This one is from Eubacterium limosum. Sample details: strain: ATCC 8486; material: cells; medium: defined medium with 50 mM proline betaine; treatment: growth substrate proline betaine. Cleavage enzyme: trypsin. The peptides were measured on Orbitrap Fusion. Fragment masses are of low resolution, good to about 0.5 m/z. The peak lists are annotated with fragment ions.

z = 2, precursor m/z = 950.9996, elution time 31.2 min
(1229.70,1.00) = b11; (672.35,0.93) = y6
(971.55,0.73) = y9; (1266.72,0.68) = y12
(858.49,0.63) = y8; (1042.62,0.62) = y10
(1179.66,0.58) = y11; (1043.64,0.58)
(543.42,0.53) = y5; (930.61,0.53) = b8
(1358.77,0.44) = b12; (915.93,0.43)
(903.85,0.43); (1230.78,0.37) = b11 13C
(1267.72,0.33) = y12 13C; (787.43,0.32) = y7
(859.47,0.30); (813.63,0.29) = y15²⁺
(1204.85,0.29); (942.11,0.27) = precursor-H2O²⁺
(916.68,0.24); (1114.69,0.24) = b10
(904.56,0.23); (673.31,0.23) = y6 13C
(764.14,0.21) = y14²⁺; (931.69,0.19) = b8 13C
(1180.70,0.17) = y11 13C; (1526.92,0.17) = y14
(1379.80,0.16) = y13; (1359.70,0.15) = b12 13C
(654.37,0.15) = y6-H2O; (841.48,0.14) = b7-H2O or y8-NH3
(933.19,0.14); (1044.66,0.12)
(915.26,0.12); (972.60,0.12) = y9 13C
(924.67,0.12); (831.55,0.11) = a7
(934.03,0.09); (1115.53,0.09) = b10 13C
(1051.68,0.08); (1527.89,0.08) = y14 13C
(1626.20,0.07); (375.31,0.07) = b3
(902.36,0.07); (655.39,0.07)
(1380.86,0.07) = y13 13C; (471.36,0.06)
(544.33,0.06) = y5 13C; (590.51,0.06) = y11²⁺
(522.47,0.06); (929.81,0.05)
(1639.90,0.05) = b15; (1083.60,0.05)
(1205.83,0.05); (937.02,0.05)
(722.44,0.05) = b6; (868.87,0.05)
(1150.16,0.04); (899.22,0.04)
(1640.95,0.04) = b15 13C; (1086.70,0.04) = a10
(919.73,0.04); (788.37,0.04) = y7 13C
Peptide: FQVFLSHALADEPLASR
Probability correct: 0.99
PTMs: none | Chemical formula: C87H133N23O25 | Theoretical neutral mass: 1899.9843 Da | Precursor mass error: +0.2 ppm | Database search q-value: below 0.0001 | Protein's organism: Eubacterium limosum